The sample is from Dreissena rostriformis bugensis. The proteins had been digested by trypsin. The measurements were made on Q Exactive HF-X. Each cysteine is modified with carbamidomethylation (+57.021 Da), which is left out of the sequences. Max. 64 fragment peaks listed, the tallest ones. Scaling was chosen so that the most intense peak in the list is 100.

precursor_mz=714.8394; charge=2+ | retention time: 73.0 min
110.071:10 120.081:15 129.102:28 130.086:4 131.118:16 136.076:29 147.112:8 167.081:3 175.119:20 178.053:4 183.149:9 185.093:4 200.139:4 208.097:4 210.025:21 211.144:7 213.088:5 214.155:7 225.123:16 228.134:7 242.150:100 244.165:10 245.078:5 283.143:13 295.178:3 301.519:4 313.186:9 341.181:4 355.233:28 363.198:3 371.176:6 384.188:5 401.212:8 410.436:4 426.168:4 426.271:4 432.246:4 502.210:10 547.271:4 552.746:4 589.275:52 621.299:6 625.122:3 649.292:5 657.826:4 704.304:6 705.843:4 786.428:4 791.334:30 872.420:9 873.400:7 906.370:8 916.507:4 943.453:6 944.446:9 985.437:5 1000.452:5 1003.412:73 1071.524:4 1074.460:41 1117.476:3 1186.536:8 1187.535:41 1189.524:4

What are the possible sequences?
  IQIAPDSN(+0.98)GMPER	very strong

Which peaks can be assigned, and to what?
y_1 175.12, int. PD-28 185.09, int. PD 213.09, a_2 214.16, b_2-17 225.12, b_2 242.15, int. QIA 313.19, b_3 355.23, y_3-17 384.19, y_3 401.21, b_4 426.27, y_9^2+ 502.21, y_5 589.28, y_12-18^2+ 649.29, y_6 704.30, prec-18^2+ 705.84, y_7 791.33, y_8 906.37, y_9 1003.41, y_10 1074.46, y_11 1187.54

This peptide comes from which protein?
K Homology domain-containing protein (DPMN_150610, A0A9D4FE32, Dreissena polymorpha), residues 146 to 158; the same sequence is also encoded elsewhere (other genes: 1).

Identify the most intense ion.
Identity of m/z 242.150: b_2 - the first 2 residues (IQ), charge 1+.

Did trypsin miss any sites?
It has none.